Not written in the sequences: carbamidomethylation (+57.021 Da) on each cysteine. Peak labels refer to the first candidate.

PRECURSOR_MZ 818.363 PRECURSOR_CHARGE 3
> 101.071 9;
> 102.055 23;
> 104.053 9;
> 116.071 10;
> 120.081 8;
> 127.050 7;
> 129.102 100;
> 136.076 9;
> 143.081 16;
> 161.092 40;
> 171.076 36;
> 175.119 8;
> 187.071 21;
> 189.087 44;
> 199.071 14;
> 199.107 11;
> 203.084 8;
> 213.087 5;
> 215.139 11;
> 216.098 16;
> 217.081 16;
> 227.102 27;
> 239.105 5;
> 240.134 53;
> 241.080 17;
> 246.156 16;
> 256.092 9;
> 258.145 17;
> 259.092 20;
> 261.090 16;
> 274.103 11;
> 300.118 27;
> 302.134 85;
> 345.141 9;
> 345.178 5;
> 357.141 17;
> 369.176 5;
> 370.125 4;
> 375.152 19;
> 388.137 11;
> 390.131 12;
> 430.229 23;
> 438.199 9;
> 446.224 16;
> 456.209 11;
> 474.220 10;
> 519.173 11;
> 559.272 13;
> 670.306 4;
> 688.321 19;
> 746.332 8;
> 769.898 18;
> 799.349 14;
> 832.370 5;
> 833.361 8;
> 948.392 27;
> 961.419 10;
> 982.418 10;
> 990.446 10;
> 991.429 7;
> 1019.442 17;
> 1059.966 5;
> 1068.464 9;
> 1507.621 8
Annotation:
302.134 → y3
430.229 → y4
559.272 → y5
688.321 → y6
948.392 → y8
1019.442 → y9
1507.621 → y14
1068.464 → y20^2
189.087 → b2
375.152 → b4
474.220 → b5
187.071 → y2-H2O
670.306 → y6-H2O
799.349 → y7-H2O
1059.966 → y20-NH3^2
171.076 → b2-H2O
300.118 → b3-H2O
357.141 → b4-H2O
456.209 → b5-H2O
161.092 → a2
446.224 → a5
199.071 → internal-SE-H2O
199.107 → internal-PE-CO
203.084 → internal-AM
216.098 → internal-TN
217.081 → internal-SE
227.102 → internal-PE
240.134 → internal-EK-H2O
241.080 → internal-EE-H2O
256.092 → internal-SEG-H2O
258.145 → internal-EK
259.092 → internal-EE
261.090 → internal-ME
274.103 → internal-SEG
345.141 → internal-TNE
370.125 → internal-EEE-H2O
388.137 → internal-EEE
390.131 → internal-MEE
519.173 → internal-MEEE
101.071 → immonium Q
102.055 → immonium E
104.053 → immonium M
What it could be: {"TSEGVTNEKGTDSQAMEEEKPEG": "near certain"}
PTMs: none
Formula: C97H157N27O45S
Matched intensity: 73%
Taxon: Homo sapiens

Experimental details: Species of origin: Homo sapiens. Conditions of this sample: material: breast tumour tissue (FFPE) spiked with super-SILAC mix. Fragmentation mode: HCD.